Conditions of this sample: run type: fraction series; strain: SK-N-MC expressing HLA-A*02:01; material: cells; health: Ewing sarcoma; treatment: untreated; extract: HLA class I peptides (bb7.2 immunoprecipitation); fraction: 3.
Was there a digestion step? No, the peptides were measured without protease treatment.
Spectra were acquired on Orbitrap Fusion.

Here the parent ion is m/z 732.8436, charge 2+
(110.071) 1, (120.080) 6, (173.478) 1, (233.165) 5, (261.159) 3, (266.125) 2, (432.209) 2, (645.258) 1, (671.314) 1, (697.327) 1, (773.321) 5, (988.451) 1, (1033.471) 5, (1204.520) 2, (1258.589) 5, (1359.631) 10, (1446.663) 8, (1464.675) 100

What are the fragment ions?
prec+ = 1464.68 | b11+ = 1359.63 | immonium F = 120.08 | a2+ = 233.17 | b10+ = 1258.59 | b8+ = 1033.47 | b2+ = 261.16 | y4+ = 432.21 | y10+ = 1204.52 | immonium H = 110.07 | y8+ = 988.45 | y6+ = 697.33 | b11-H2O++ = 671.31

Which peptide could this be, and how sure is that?
FLSEYQHQPQTS
P(correct): 0.99
Lower-ranked matches: n/a

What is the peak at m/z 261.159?
m/z 261.159 is b2+: the first 2 residues (FL), charge 1+.

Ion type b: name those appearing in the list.
b2, b8, b10 and b11.

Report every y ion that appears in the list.
y4, y6, y8 and y10.